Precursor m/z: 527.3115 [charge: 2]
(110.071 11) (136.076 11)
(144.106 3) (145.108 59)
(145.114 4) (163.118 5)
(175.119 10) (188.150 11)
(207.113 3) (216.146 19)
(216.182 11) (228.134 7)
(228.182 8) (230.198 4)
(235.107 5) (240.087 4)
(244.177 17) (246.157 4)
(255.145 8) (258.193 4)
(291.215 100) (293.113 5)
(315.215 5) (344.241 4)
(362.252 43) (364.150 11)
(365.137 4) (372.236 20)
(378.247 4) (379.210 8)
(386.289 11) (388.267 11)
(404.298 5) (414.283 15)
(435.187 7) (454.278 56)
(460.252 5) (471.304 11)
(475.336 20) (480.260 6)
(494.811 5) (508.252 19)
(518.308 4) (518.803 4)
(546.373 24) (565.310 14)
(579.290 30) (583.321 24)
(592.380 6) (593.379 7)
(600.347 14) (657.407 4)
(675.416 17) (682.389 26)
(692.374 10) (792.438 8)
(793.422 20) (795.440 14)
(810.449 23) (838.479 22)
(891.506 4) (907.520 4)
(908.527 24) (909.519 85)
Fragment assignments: 291.215 is y_1; 362.252 is y_2; 475.336 is y_3; 546.373 is y_4; 675.416 is y_5; 838.479 is y_6; 216.146 is b_1; 379.210 is b_2; 508.252 is b_3; 579.290 is b_4; 692.374 is b_5; 344.241 is y_2-H2O; 657.407 is y_5-H2O; 188.150 is a_1; 480.260 is a_3; 518.308 is parent-H2O++; 518.803 is parent-NH3++; 364.150 is internal YEA; 136.076 is immonium Y; 145.108 is whole tag
Proposed peptides:
1) (+144.10)-AYEAIAK(+144.10) [99%]
Elemental formula: C43[13C]6H80N10[15N]2O13; Monoisotopic mass: 1052.6110 Da; Matched intensity: 44%; Cleavages seen: 6 of 6; Protein match: Tetratricopeptide repeat protein 29 (Ttc29, Q80VM3); Organism: Mus musculus; Neutral mass: 1052.608 Da; Order taken from the database: none

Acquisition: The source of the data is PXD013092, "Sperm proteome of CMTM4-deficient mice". The sample analysed here came from Mus musculus. Sample details: material: sperm; itraq mix: Cmtm4 knockout and wild type. Proteins were digested with trypsin. MS used: Q Exactive.